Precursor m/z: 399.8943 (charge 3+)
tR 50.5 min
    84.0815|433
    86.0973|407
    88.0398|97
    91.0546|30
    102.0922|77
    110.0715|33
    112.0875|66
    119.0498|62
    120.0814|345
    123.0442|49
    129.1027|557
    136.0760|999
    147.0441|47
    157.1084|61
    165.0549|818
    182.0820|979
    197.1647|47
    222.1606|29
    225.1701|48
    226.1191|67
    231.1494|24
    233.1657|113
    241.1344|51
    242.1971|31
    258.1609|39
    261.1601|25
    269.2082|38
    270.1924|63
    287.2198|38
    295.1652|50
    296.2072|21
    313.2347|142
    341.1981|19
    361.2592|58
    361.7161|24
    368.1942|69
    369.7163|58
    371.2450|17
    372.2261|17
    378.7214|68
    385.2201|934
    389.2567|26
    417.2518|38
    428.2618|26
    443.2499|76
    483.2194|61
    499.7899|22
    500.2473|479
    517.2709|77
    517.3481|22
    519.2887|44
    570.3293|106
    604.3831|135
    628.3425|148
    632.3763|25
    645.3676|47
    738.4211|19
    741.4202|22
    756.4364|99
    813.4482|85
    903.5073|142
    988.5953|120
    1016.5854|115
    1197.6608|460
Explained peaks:
136.0760	Imm-Y
182.0820	y1
385.2201	b3
500.2473	b4
1197.6608	prec
84.0815	Imm-K-17
86.0973	Imm-L/I
120.0814	Imm-F
628.3425	b5
903.5073	b7
988.5953	a8
1016.5854	b8
233.1657	internal FL-28
570.3293	y4
756.4364	b6
88.0398	Imm-D
813.4482	y6
443.2499	b7-18^2
368.1942	b3-17
378.7214	b6^2
112.0875	Imm-R-17
270.1924	b2
483.2194	b4-17
369.7163	b6-18^2
295.1652	y2
242.1971	a2
389.2567	internal KFL
261.1601	internal FL
517.3481	internal KKFL
499.7899	b8-18^2
738.4211	b6-18
372.2261	internal DKK
Leading candidate: RLDDKKFLY
Confidence: 99%
Mods: none
Calculated mass: 1196.6554 Da
Backbone bonds with an ion: 7 of 8
Precursor neutral mass: 1196.661 Da

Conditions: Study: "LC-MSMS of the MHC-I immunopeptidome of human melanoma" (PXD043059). Material from Homo sapiens was analysed. Recorded for this sample: extract: MHC class I immunoprecipitated peptides. The peptides were not produced by a protease digestion step. The instrument used was orbitrap.